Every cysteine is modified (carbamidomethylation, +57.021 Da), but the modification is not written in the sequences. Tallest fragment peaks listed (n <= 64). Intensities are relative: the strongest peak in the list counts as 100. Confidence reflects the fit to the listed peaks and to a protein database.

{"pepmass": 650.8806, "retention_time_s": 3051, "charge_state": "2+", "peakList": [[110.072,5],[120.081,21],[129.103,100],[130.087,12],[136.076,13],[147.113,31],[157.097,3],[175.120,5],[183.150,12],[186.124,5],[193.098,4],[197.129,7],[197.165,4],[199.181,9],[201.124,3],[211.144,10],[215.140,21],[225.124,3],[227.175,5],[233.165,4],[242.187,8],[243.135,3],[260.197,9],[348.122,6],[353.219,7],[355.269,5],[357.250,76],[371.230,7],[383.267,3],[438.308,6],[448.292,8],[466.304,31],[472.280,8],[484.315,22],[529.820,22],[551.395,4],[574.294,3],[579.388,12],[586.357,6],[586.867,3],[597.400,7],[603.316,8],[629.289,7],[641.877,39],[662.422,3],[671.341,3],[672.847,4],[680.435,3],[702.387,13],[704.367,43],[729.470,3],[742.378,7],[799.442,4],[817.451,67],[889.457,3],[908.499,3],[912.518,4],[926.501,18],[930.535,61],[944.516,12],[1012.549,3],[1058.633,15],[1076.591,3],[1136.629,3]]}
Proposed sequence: LQ[+0.9840]KLLTMDPIK
Confidence: 55%
Also possible: Q[+0.9840]LKLLTMDPIK (45%)
The order of two neighbouring residues is in doubt.
Observed mass: 1299.747 Da
Assignments for the first candidate: 147.113: y1 | 260.197: y2 | 357.250: y3 | 472.280: y4 | 603.316: y5 | 704.367: y6 | 817.451: y7 | 930.535: y8 | 1058.633: y9 | 529.820: y9++ | 243.135: b2 | 371.230: b3 | 484.315: b4 | 597.400: b5 | 944.516: b8 | 129.103: y1-H2O | 130.087: y1-NH3 | 242.187: y2-H2O | 799.442: y7-H2O | 912.518: y8-H2O | 225.124: b2-H2O | 353.219: b3-H2O | 466.304: b4-H2O | 579.388: b5-H2O | 680.435: b6-H2O | 926.501: b8-H2O | 215.140: a2 | 641.877: p-H2O++ | 183.150: internal PI-CO | 199.181: internal LL-CO | 211.144: internal PI | 227.175: internal LL | 348.122: internal TMD | 355.269: internal KLL

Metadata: Species of origin: Homo sapiens. Peptides were fragmented with HCD.